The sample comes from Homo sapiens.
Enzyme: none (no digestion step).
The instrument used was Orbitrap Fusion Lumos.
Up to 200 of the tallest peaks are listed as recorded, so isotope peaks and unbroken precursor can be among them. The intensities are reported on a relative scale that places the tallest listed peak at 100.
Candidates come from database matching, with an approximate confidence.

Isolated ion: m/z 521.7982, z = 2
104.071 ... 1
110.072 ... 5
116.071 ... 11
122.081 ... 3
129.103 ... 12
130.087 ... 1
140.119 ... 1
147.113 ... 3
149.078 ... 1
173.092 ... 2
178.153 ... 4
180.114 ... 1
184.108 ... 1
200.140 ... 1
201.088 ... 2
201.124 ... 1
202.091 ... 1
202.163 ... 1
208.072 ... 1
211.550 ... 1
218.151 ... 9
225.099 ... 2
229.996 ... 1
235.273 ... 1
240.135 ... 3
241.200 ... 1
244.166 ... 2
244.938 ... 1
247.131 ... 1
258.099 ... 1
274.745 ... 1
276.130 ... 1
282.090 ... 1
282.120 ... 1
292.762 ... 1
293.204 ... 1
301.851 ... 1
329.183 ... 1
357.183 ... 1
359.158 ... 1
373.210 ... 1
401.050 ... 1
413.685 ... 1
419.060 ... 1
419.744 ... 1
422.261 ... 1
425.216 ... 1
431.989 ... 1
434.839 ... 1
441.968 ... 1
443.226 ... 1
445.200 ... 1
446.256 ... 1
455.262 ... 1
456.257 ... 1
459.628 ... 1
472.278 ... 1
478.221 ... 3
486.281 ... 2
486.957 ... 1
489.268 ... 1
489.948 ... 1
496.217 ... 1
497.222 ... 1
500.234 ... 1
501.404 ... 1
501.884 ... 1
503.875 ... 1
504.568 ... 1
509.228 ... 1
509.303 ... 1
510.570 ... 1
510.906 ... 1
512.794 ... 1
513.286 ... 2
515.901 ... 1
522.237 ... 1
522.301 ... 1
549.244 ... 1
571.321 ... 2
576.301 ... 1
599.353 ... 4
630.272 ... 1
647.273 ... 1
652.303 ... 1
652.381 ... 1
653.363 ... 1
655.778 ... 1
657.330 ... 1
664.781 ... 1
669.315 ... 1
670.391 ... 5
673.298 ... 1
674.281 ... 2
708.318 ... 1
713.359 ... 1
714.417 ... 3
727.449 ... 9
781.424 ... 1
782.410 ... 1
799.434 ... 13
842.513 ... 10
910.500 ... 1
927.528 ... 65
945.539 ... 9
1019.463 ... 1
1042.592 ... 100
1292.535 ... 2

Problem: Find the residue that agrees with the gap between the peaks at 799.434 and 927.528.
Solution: They sit 128.094 apart, and that matches lysine (K) (residue mass 128.095).

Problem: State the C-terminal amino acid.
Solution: Proline, i.e. P.

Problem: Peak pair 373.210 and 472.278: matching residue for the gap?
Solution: The two peaks differ by 99.068; this matches valine (V), residue mass 99.068.

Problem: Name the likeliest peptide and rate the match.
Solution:
  AEKNKVEKP, probability 99%

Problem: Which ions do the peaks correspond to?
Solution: y1 = 116.071; a2 = 173.092; b2 = 201.088; b2 iso1 = 202.091; y2 = 244.166; b3 = 329.183; y3 = 373.210; b4-H2O = 425.216; b4 = 443.226; b8-H2O^2 = 455.262; y4 = 472.278; y8^2 = 486.281; p-H2O^2 = 512.794; p-NH3^2 = 513.286; b5 = 571.321; b6-H2O = 652.381; b6-NH3 = 653.363; b6 = 670.391; y6 = 714.417; b7-H2O = 781.424; b7-NH3 = 782.410; b7 = 799.434; y7 = 842.513; b8-NH3 = 910.500; b8 = 927.528; p = 1042.592

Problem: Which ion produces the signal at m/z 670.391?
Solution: The peak at m/z 670.391 comes from b6, that is, the first 6 residues (AEKNKV), charge 1+.

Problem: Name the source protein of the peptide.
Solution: Ligand-dependent nuclear receptor-interacting factor 1 (LRIF1, Q5T3J3), residues 442 to 450.